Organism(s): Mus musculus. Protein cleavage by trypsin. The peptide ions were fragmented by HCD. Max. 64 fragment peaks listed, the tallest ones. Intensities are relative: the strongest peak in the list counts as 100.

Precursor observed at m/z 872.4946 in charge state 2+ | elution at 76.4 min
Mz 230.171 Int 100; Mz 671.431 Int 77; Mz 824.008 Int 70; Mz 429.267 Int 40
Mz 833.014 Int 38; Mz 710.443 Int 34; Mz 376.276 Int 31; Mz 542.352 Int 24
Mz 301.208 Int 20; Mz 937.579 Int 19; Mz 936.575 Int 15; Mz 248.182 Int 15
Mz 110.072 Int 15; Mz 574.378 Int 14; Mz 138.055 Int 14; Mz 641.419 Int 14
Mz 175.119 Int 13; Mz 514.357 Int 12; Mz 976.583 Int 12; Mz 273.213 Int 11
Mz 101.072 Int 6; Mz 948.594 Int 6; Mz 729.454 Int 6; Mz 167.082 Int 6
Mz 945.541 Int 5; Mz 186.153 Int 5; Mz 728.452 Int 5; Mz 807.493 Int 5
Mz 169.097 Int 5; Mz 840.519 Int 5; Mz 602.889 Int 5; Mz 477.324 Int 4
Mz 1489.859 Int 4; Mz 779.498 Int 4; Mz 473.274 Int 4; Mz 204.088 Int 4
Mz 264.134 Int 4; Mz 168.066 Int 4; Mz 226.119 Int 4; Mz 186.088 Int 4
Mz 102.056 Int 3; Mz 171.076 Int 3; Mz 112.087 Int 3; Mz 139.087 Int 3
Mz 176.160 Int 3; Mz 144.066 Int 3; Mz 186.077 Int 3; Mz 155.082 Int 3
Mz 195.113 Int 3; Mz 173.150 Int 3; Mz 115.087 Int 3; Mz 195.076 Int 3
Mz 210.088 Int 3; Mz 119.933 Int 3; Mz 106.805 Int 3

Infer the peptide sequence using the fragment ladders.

The neutral mass calculated from the precursor m/z 872.4946 and charge 2+ is 1742.975 Da.

The y series goes from the C-terminus, and its starting value is water plus a proton (19.018):
y1 376.276: +357.258 = K(+229.16)
y2 477.324: +101.048 = T
y3 574.378: +97.054 = P
y4 671.431: +97.053 = P
y ion 936.575: +265.144 = a gap, not read here
Delta (MH+ - last y): 807.41 = a gap, not read here

The b ions, taken from the N-terminus, build up from a proton (1.007):
b1 301.208: +300.201 = A with the terminal +229.16
b2 429.267: +128.059 = Q
b3 542.352: +113.085 = L/I
b4 641.419: +99.067 = V

The complement of y 936.575 lies 167.00 from b 641.419: S(+79.97)

Reading, N- to C-terminus: (tmt)-AQLVS(ph){265.144}PPTK(tmt) (unresolved stretches are given as masses). Read L as L or I.

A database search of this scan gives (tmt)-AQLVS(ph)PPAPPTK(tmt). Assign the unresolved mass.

265.144 = PPA (calculated 265.143)
Total: 1742.974 Da calculated, 1742.975 Da from the precursor.

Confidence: firm
Fragment annotation:
immonium Q 101.07
int. PA 169.10
int. PP 195.11
cleaved tag 230.17
a(1) 273.21
b(1) 301.21
y(1) 376.28
b(2) 429.27
y(2) 477.32
a(3) 514.36
b(3) 542.35
y(3) 574.38
b(4) 641.42
y(4) 671.43
b(5)-H3PO4 710.44
b(6)-H3PO4 807.49
y(7) 936.58